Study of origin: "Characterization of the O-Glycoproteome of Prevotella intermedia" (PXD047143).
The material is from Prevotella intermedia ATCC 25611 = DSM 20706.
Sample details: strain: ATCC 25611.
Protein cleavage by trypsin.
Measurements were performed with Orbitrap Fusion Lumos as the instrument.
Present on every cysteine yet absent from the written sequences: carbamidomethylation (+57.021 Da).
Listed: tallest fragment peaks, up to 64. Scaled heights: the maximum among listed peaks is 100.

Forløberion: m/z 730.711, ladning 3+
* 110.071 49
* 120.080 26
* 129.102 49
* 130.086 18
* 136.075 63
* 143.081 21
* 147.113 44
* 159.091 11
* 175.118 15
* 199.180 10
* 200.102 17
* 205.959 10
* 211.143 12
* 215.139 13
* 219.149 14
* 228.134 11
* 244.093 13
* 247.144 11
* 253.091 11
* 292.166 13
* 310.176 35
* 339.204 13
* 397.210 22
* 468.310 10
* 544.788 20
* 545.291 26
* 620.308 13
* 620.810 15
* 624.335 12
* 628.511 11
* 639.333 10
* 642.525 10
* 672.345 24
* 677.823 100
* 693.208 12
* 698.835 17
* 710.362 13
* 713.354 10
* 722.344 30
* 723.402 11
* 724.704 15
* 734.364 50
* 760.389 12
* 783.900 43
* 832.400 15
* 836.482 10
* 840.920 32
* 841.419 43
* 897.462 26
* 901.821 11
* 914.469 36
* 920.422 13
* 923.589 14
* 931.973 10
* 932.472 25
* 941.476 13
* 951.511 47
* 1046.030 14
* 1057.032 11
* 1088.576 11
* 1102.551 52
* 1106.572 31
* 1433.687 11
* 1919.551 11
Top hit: VFGRPDIESTHDIVNLSYK
Confidence: firm, 99%
Alternative assignments: -
Modified residues: none
Formula: C98H152N26O31
Bonds covered: 13 of 18
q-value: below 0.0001
Neutral mass: 2189.111 Da
Explained peaks: 677.823 is b12^2+; 136.075 is immonium Y; 1102.551 is b10; 734.364 is b13^2+; 110.071 is immonium H; 129.102 is y1-18; 951.511 is y8; 147.113 is y1; 783.900 is b14^2+; 841.419 is b15^2+ isotope; 914.469 is b8; 310.176 is y2; 840.920 is b15^2+; 897.462 is b16^2+; 545.291 is y9^2+ isotope; 120.080 is immonium F; 932.472 is b17-17^2+; 672.345 is b6; 397.210 is y3; 544.788 is y9^2+; 130.086 is y1-17; 832.400 is b15-17^2+; 724.704 is prec-18^3+; 620.810 is b11^2+ isotope; 1046.030 is y18^2+; 219.149 is a2; 292.166 is y2-18; 620.308 is b11^2+; 624.335 is y5; 228.134 is int(NL); 1088.576 is y9; 723.402 is y6; 253.091 is int(HD); 247.144 is b2; 836.482 is y7; 931.973 is b17-18^2+